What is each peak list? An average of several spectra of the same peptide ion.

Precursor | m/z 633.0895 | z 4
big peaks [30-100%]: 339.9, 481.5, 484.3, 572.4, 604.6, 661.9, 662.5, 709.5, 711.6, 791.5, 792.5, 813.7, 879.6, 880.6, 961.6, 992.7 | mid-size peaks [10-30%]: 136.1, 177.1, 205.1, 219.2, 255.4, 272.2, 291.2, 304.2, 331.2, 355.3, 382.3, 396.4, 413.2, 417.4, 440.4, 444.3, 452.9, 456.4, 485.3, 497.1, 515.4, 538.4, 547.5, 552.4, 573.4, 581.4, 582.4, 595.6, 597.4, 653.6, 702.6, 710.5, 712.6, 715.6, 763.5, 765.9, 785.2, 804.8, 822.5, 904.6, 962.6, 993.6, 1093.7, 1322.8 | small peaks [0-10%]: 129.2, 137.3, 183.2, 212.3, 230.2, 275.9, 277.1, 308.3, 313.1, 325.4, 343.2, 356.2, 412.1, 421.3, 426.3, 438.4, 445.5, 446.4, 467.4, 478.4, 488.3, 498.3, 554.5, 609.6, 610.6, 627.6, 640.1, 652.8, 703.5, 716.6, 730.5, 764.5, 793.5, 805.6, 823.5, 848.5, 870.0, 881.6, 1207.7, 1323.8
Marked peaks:
  272.2 y2 +PR
  343.2 y3 +A
  444.3 y4 +T
  515.4 y5 +A
  572.4 y6 +G
  709.5 y7 +H
  355.3 y7(2+)
  822.5 y8 +L
  879.6 y9 +G
  440.4 y9(2+)
  992.7 y10 +I
  497.1 y10(2+)
  1093.7 y11 +T
  547.5 y11(2+)
  711.6 y14(2+) +VDN
  785.2 y15(2+) +F
  813.7 y16(2+) +G
  870.0 y17(2+) +L
  219.2 b2 +AF
  413.2 b4 +HG
  484.3 b5 +A
  581.4 b6 +P
  291.2 b6(2+)
  339.9 b7(2+) +P
  791.5 b8 +L
  396.4 b8(2+)
  904.6 b9 +L
  452.9 b9(2+)
  961.6 b10 +G
  481.5 b10(2+)
  426.3 y4-H2O
  554.5 y6-H2O
  456.4 a5
  763.5 a8
  595.6 b12-H2O(2+) or y12-H2O(2+)
  604.6 y12(2+) or b12(2+)
  661.9 y13(2+) or b13(2+)
  1322.8 y13 or b13
  485.3 b5+i
  573.4 y6+i
  582.4 b6+i
  710.5 y7+i
  792.5 b8+i
  823.5 y8+i
  880.6 y9+i
  962.6 b10+i
  993.6 y10+i
Match: AFHGAPPLLGFVDNTIGLHGATAPR
Posterior probability: 99%
PTMs: none
Chemical formula: C116H177N33O31
Calculated monoisotopic mass: 2528.3288 Da
Bonds covered: 19 of 24
Order not shown by the fragments: A1-F2, H3-G4, V12-N14, P24-R25

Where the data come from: In terms of species, the sample is from Zea mays. Dissociation method: HCD. Low-resolution MS/MS; allow 0.5 m/z on fragment masses.